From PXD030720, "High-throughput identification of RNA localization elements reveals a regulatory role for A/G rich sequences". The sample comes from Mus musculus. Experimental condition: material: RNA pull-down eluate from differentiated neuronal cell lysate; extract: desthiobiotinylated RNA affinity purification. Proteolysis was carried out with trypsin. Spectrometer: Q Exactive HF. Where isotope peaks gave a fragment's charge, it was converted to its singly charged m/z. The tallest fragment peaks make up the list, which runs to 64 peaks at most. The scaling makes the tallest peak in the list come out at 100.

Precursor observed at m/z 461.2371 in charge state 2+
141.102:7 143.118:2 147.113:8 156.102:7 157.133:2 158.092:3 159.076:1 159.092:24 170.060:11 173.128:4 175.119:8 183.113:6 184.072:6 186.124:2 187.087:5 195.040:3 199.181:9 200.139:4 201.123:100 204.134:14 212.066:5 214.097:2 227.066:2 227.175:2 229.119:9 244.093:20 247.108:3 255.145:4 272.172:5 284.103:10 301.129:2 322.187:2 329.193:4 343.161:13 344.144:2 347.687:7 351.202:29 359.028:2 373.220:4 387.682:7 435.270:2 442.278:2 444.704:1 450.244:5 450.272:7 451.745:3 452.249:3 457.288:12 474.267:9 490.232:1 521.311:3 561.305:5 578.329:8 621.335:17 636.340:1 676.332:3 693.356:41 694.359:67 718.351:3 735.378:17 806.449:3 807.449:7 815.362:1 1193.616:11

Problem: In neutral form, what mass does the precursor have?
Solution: 920.460 Da, the result of (m/z minus 1.00728) times 2.

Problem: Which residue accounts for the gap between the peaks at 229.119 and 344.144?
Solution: Gap: 115.025 | Match: aspartate (D) | Residue mass: 115.027

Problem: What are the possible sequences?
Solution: DIDQVFGK
Estimated probability: 99%
Runners-up: none

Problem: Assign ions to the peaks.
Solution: y1 = 147.113, y2-H2O = 186.124, a2 = 201.123, y2 = 204.134, b2 = 229.119, internal-DQV = 343.161, b3 = 344.144, y3 = 351.202, y4 = 450.272, internal-DQVF = 490.232, y5-NH3 = 561.305, y5 = 578.329, y6-NH3 = 676.332, y6 = 693.356